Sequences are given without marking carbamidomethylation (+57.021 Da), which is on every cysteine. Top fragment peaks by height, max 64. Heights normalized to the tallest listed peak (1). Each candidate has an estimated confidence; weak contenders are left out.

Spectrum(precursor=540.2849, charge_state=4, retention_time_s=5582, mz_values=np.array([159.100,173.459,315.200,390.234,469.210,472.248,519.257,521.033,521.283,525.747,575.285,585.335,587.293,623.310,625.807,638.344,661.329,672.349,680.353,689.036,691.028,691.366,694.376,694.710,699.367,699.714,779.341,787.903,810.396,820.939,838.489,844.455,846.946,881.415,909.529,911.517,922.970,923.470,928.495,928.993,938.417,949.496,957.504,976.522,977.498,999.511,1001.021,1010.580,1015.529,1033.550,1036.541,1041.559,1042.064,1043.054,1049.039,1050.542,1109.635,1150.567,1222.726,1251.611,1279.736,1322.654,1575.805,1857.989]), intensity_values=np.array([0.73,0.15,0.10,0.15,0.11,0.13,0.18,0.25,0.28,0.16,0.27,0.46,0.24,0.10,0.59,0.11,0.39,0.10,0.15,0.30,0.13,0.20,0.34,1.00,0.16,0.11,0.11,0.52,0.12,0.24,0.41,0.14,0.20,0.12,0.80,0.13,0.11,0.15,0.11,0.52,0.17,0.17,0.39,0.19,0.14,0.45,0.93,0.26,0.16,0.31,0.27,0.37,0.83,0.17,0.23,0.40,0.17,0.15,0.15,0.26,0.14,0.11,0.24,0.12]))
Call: AASGAPLRPATVLGTMEM[Oxidation]GRR
Reliability: high
Alternatives: none close
Mods: oxidation on M18
Formula: C89H156N30O28S2
Calculated mass: 2157.1147 Da
Mass error: -1.9 ppm
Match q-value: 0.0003
Protein: Aflatoxin B1 aldehyde reductase member 2 (Akr7a2, Q8CG76)
Species: Mus musculus
Measured neutral mass: 2157.110 Da
Annotation:
* 159.100 = z(1)
* 315.200 = z(2)
* 519.257 = z(4)
* 779.341 = z(6)
* 469.210 = z(8)^2
* 525.747 = z(9)^2
* 575.285 = z(10)^2
* 625.807 = z(11)^2
* 661.329 = z(12)^2
* 787.903 = z(14)^2
* 844.455 = z(15)^2
* 928.495 = z(17)^2
* 638.344 = z(18)^3
* 691.028 = z(20)^3
* 472.248 = c(6)
* 585.335 = c(7)
* 838.489 = c(9)
* 909.529 = c(10)
* 1010.580 = c(11)
* 1109.635 = c(12)
* 1222.726 = c(13)
* 1279.736 = c(14)
* 820.939 = c(17)^2
* 922.970 = c(19)^2
* 1001.021 = c(20)^2
* 938.417 = z(8)+H
* 1150.567 = z(10)+H
* 1251.611 = z(11)+H
* 1322.654 = z(12)+H
* 1575.805 = z(14)+H
* 691.366 = z(20)^3+i
* 923.470 = c(19)^2+i

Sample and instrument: The sample comes from Mus musculus. The proteins underwent trypsin digestion. Mass spectrometer LTQ Orbitrap Elite, fragmentation ETD.